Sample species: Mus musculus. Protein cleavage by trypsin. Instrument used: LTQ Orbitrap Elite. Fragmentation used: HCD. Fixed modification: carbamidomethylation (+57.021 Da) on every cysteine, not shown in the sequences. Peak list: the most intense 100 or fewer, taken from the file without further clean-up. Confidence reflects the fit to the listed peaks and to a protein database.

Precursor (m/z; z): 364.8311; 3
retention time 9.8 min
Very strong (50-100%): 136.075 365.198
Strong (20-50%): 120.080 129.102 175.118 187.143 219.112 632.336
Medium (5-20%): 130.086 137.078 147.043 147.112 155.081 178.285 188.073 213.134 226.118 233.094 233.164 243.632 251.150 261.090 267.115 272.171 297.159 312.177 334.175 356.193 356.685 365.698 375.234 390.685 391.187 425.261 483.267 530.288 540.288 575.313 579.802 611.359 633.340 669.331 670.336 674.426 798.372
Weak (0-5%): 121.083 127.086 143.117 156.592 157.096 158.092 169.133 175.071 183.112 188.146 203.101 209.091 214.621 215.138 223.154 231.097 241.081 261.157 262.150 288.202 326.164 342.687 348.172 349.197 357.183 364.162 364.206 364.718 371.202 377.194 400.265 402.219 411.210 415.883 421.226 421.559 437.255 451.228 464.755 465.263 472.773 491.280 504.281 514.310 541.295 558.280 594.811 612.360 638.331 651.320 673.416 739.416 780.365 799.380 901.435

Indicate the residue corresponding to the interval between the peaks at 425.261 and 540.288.
Between the peaks lies a gap of 115.027, matching aspartate (D), for which the residue mass is 115.027.

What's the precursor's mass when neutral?
Take the m/z, subtract 1.00728, multiply what remains by 3, and you get 1091.471 Da.

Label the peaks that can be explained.
175.118 (y1) | 312.177 (y2) | 156.592 (y2^2) | 425.261 (y3) | 213.134 (y3^2) | 540.288 (y4) | 669.331 (y5) | 798.372 (y6) | 158.092 (y1-NH3) | 651.320 (y5-H2O) | 326.164 (y5-H2O^2) | 780.365 (y6-H2O) | 390.685 (y6-H2O^2) | 267.115 (a2) | 136.075 (immonium Y) | 137.078 (immonium Y iso1) | 391.187 (y6-H2O^2 iso1) | 541.295 (y4 iso1) | 670.336 (y5 iso1) | 799.380 (y6 iso1)

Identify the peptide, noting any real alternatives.
#1 YMEEDLHR (confidence 0.99)